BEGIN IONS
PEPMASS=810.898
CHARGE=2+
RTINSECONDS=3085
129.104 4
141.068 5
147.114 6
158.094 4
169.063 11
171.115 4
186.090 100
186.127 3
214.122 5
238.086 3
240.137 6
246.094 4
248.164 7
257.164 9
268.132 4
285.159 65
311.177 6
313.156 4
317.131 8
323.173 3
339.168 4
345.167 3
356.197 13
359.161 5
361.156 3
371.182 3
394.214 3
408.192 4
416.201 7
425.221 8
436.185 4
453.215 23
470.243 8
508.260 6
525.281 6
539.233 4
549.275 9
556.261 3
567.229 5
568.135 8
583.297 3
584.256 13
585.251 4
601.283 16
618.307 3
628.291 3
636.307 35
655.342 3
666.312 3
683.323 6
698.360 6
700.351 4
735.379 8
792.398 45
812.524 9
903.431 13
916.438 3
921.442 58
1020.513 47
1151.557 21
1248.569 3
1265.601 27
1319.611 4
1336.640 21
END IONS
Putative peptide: ANVANMVEGVSN[Ammonia-loss]GFTK 0.70
Fragment annotation: 147.114 -> y1 | 248.164 -> y2 | 549.275 -> y5 | 636.307 -> y6 | 735.379 -> y7 | 792.398 -> y8 | 921.442 -> y9 | 1020.513 -> y10 | 1151.557 -> y11 | 1265.601 -> y12 | 1336.640 -> y13 | 186.090 -> b2 | 285.159 -> b3 | 356.197 -> b4 | 470.243 -> b5 | 601.283 -> b6 | 700.351 -> b7 | 129.104 -> y1-18 | 903.431 -> y9-18 | 1248.569 -> y12-17 | 1319.611 -> y13-17 | 169.063 -> b2-17 | 268.132 -> b3-17 | 339.168 -> b4-17 | 453.215 -> b5-17 | 584.256 -> b6-17 | 683.323 -> b7-17 | 158.094 -> a2 | 257.164 -> a3 | 171.115 -> internal VA | 186.127 -> internal NV-28 | 214.122 -> internal NV | 246.094 -> internal NM | 317.131 -> internal ANM | 416.201 -> internal VANM

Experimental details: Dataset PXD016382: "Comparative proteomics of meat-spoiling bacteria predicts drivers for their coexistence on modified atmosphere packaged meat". Conditions of this sample: material: bacterial cells; medium: meat simulation medium; time: exponential growth phase. Protease for the digest: trypsin. Instrument and fragmentation method: Q Exactive HF-X, HCD.